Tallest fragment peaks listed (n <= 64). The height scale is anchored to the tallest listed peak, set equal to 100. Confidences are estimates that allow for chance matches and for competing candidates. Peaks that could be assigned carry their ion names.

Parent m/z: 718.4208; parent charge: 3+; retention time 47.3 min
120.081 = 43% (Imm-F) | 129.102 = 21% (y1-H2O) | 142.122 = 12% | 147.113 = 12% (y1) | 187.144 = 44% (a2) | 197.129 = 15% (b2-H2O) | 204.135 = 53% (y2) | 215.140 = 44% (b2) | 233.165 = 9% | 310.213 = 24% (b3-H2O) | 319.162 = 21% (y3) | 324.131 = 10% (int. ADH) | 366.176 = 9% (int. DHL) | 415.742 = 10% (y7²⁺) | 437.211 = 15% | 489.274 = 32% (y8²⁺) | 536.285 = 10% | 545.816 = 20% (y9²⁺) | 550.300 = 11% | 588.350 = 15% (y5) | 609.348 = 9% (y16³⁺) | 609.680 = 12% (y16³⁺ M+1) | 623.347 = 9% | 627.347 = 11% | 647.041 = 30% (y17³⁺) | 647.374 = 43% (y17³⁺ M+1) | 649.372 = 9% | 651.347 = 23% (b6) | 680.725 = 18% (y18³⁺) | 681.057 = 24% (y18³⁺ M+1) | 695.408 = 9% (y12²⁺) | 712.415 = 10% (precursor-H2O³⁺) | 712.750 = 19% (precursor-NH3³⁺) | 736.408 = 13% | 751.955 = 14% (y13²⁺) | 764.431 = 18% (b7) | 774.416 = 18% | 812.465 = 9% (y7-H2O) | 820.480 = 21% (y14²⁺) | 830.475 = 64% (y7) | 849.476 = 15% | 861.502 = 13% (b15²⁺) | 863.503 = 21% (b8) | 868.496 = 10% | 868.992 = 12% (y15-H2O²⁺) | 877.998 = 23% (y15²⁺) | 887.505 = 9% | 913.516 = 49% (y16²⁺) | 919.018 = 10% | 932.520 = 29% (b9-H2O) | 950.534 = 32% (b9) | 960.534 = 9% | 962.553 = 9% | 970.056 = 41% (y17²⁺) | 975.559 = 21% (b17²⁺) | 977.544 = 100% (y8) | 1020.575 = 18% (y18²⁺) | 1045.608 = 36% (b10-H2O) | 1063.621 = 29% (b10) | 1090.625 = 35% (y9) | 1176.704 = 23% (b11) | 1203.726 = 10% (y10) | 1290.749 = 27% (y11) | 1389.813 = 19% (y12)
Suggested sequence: LTIADHLVSLLFIERLN(deam)GK - almost certain, 99%
Modifications: deamidation on N17; Elemental formula: C99H165N25O28; Matched intensity: 87%; Bonds covered: 17 of 18; Protein: Flagella accessory protein E (flaE, Q6LWN8); Residues: 90-108; Taxon: Methanococcus maripaludis; Precursor neutral mass: 2152.241 Da; Residues the ladder does not order: I13-E14

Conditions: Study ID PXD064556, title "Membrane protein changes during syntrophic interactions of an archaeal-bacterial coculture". Species in the dataset: Nitratidesulfovibrio vulgaris str. Hildenborough and Methanococcus maripaludis S2. Experimental condition: treatment: monoculture; material: whole cells; medium: CCMA medium, anaerobic, 37 °C; time: stationary phase. enzyme=trypsin. MS2 spectra: HCD, acquired on Orbitrap Exploris 480.